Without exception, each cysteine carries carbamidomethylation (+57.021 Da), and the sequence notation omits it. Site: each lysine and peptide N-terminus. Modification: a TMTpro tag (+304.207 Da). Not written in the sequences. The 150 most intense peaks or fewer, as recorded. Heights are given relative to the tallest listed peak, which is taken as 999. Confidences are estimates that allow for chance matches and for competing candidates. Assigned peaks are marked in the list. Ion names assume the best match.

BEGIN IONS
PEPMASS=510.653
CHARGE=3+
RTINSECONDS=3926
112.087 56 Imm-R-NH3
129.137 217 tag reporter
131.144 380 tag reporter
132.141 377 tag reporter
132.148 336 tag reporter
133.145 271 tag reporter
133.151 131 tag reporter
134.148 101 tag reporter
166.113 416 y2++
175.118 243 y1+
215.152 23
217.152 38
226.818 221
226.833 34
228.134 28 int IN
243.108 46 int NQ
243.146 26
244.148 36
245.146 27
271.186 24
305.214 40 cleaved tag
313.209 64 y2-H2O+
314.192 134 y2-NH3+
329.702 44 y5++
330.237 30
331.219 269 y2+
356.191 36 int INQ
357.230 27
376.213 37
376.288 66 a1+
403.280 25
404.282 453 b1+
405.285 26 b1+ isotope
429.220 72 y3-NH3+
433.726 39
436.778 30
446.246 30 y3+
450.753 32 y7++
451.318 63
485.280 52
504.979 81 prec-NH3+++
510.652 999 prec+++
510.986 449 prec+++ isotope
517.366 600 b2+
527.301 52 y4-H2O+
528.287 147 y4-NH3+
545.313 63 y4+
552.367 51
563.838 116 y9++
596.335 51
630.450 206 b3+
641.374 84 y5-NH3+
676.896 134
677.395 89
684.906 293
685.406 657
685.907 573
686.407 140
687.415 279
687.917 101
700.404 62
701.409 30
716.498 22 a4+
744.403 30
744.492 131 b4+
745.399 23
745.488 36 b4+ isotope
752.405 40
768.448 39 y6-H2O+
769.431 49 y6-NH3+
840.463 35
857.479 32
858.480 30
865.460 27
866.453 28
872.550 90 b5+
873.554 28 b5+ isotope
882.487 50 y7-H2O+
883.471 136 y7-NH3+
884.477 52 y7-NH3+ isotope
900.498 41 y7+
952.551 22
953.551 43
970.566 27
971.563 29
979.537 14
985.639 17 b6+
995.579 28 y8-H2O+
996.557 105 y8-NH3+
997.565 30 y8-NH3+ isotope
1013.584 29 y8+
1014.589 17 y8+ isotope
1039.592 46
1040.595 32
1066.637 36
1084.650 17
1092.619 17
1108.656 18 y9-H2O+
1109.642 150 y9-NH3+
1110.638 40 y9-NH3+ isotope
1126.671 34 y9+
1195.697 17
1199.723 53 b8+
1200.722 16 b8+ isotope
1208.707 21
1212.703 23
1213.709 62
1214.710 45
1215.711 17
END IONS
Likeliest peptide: VIINQIVDRR (99%)
Backbone bonds with an ion: 9 of 9
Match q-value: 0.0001
Residues whose order the peaks leave open: none

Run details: The proteins were cleaved with trypsin. For these measurements the instrument was Orbitrap Fusion Lumos.